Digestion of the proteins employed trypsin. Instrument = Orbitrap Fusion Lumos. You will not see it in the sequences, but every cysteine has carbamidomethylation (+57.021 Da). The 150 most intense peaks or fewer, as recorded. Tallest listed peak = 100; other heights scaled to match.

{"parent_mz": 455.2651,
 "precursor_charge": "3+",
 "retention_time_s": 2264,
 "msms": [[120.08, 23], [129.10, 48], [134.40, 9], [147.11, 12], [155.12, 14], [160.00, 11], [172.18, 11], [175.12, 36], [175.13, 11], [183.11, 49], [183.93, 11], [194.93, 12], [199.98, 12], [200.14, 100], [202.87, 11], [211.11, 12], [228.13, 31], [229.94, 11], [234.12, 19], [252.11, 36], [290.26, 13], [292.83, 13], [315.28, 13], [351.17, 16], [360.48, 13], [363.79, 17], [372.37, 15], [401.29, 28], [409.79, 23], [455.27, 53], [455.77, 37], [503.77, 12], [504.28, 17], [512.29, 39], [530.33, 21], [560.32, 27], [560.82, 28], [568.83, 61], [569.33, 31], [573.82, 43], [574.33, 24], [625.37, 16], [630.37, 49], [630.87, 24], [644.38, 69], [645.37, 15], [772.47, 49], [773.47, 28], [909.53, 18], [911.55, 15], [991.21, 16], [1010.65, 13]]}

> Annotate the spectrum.
200.14 a2+; 644.38 y5+; 568.83 y9++; 455.27 parent+++; 772.47 y6+; 512.29 y8++; 175.12 y1+; 252.11 internal-NH; 569.33 y9++ isotope; 228.13 b2+; 401.29 y3+; 773.47 y6+ isotope; 560.82 y9-NH3++ isotope; 560.32 y9-NH3++; 530.33 y4+; 909.53 y7+; 625.37 y10++; 645.37 y5+ isotope; 211.11 b2-NH3+; 503.77 y8-NH3++

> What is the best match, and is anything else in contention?
1. NLLNHKNELIR (confident)

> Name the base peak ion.
m/z: 200.14 | Ion: a2+ | Description: the first 2 residues (NL), charge 1+, minus CO

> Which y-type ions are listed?
y1, y3, y4, y5, y6, y7, y8, y9 and y10.